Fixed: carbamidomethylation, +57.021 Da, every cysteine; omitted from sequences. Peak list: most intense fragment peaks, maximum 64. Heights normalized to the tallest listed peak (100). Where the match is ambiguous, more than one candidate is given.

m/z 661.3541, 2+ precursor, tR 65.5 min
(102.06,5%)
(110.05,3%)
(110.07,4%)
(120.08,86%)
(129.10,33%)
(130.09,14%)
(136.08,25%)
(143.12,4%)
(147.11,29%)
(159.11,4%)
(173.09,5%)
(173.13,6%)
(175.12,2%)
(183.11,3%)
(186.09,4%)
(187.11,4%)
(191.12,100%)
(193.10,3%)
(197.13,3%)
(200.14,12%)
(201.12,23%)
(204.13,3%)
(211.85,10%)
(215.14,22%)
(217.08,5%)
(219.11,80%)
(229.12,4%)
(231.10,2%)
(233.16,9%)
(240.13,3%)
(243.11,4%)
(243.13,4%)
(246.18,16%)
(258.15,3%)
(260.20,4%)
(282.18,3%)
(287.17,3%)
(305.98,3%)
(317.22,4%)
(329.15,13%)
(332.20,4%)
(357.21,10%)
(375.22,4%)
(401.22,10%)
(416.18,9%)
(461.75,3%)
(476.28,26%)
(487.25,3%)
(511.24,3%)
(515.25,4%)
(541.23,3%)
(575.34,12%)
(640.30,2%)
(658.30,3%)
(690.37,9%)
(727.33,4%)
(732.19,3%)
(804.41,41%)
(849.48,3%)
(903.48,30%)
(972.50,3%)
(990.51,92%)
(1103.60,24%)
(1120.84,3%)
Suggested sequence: AFISVNDVTEVK, confident
Formula: C59H96N14O20
Error: +0.8 ppm
Backbone bonds with an ion: 10 of 11
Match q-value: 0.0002
From protein: Membrane protein (CD630_14410, Q18BW1)
Taxon: Clostridioides difficile
Order taken from the database: A1-F2
Matched peaks: E immonium at 102.06, F immonium at 120.08, y1-H2O at 129.10, y1-NH3 at 130.09, y1 at 147.11, int(SV-CO) at 159.11, int(IS-CO) at 173.13, int(IS-H2O) at 183.11, int(SV) at 187.11, a2 at 191.12, int(IS) at 201.12, b2 at 219.11, int(EV) at 229.12, int(TE) at 231.10, y2 at 246.18, int(VND) at 329.15, b3 at 332.20, y3-H2O at 357.21, y3 at 375.22, b4-H2O at 401.22, int(SVND) at 416.18, y4 at 476.28, y9-NH3++ at 487.25, y5 at 575.34, y6 at 690.37, y7 at 804.41, y8 at 903.48, y9-H2O at 972.50, y9 at 990.51, y10 at 1103.60

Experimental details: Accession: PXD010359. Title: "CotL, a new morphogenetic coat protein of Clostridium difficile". This sample is of Clostridioides difficile 630 origin. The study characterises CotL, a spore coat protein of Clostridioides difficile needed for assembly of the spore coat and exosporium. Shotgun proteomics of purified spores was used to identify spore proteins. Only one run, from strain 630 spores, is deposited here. The sample: strain: 630; material: spores; extract: total spore proteins, urea 8 M. Digestion enzyme: trypsin. Instrument and fragmentation method: Q Exactive HF, HCD.